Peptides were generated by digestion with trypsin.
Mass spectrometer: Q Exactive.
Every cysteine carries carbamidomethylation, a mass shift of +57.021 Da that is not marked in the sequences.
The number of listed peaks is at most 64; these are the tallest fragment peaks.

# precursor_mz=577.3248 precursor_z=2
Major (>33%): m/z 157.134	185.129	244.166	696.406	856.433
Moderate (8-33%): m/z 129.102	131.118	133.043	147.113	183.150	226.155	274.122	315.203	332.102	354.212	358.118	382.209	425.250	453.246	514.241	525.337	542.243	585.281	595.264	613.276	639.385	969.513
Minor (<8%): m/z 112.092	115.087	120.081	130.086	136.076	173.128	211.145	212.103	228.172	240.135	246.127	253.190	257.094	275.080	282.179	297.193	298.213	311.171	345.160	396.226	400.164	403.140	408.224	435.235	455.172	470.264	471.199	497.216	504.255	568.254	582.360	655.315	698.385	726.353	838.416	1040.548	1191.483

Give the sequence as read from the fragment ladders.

With a charge of 2+, the precursor at m/z 577.3248 amounts to 1152.635 Da as a neutral molecule.

The y ions, taken from the C-terminus, build up from water plus a proton (19.018):
y1 147.113: +128.095 = K
y2 244.166: +97.053 = P
y3 315.203: +71.037 = A
y5 525.337: +210.134 = maybe L/I + P; order not shown
y6 582.360: +57.023 = G
y7 639.385: +57.025 = G
y8 696.406: +57.021 = G
y9 856.433: +160.027 = C(+57.02)
y10 969.513: +113.080 = L/I
y11 1040.548: +71.035 = A
The whole peptide (MH+) lies 113.09 above the last y ion, matching L/I

b series, N-terminal end first, starting from the mass of a proton (1.007):
b2 185.129: +184.122 = maybe A + L/I; order not shown
b3 298.213: +113.084 = L/I
b 726.353: +428.140 = a stretch that the mass alone does not identify

Across the two ladders, b 726.353 to the complement of y 525.337: 97.04 = P
Across the two ladders, b 726.353 to the complement of y 315.203: 113.09 = L/I

The matched sequence, IAICGGGPLAPK, has a theoretical mass of 1152.633 Da. These steps cannot tell L from I.

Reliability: 99%
Assignments: 856.433 = y9, 185.129 = b2, 244.166 = y2, 157.134 = a2, 696.406 = y8, 133.043 = imm. C(cam), 315.203 = y3, 147.113 = y1, 969.513 = y10, 129.102 = y1-18, 639.385 = y7, 226.155 = y2-18, 332.102 = int CGGG, 274.122 = int IC, 525.337 = y5, 183.150 = int PL-28, 1040.548 = y11, 582.360 = y6, 246.127 = int IC-28, 130.086 = y1-17, 726.353 = b8, 345.160 = int AIC, 275.080 = int CGG, 297.193 = y3-18, 211.145 = int PL, 212.103 = int GGP, 298.213 = b3, 282.179 = int PLA